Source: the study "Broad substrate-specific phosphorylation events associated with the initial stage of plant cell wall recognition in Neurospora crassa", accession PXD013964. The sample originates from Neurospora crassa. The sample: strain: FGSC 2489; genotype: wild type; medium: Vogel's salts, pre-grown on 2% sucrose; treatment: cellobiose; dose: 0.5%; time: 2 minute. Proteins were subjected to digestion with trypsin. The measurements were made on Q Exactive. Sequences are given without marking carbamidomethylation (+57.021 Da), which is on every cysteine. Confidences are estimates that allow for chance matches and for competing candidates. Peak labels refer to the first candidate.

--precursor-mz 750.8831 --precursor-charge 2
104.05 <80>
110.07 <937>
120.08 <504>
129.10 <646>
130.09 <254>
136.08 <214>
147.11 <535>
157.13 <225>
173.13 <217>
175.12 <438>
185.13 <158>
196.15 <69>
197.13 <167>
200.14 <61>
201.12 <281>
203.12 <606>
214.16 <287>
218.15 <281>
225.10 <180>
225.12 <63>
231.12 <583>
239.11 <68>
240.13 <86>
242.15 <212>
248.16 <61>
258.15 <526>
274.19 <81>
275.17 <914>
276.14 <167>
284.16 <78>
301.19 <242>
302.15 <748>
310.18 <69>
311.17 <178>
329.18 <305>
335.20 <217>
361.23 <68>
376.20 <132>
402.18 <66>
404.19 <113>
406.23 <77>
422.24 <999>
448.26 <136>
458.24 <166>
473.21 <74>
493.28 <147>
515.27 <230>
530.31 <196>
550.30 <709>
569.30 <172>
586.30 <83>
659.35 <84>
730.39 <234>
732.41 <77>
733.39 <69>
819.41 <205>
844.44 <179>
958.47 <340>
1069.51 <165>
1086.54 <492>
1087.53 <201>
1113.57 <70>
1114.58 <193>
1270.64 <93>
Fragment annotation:
104.05	imm M
175.12	y1
203.12	a2
231.12	b2
274.19	y2
302.15	b3
530.31	y4
659.35	y5
730.39	y6
844.44	y7
958.47	y8
1069.51	y9-NH3
1086.54	y9
1270.64	y11
Call: MVAIQNNAEQQVR
Estimated probability: 0.99
Calculated mass: 1499.7515 Da
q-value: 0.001
From protein: 5-oxoprolinase (NCU04569, V5INS7)
Residues the ladder does not order: M1-V2